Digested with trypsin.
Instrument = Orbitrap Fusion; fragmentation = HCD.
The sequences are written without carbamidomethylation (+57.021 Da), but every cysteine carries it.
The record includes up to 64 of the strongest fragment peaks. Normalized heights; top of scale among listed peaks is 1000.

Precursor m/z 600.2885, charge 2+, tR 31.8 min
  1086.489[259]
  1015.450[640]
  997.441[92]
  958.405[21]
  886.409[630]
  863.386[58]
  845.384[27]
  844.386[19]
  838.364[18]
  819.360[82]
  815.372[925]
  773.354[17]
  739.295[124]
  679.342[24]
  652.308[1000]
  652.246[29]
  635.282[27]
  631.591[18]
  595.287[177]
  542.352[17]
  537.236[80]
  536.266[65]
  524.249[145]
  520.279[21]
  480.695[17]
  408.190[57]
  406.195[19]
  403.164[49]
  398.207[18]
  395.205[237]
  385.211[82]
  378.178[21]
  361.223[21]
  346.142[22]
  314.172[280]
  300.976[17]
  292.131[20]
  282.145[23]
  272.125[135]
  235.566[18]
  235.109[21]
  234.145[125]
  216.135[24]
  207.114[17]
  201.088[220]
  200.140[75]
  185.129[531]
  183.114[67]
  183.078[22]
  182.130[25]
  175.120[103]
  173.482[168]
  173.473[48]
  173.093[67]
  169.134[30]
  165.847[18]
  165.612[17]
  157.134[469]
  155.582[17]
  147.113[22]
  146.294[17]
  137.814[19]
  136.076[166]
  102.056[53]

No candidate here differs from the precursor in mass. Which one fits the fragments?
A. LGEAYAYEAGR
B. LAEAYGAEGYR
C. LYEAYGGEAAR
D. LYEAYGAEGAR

Option B, LAEAYGAEGYR.

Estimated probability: 99%
Fragment ions: 102.06 [Imm-E], 136.08 [Imm-Y], 157.13 [a2], 173.09 [int AE-CO], 175.12 [y1], 183.08 [int AE-H2O], 185.13 [b2], 201.09 [int AE], 207.11 [int AY-CO], 235.11 [int AY], 272.13 [int AEA], 292.13 [int AYG], 314.17 [b3], 378.18 [y3-NH3], 385.21 [b4], 395.21 [y3], 408.19 [y7^2], 524.25 [y4], 595.29 [y5], 635.28 [y6-NH3], 652.31 [y6], 815.37 [y7], 844.39 [b9-H2O], 886.41 [y8], 997.44 [y9-H2O], 1015.45 [y9], 1086.49 [y10]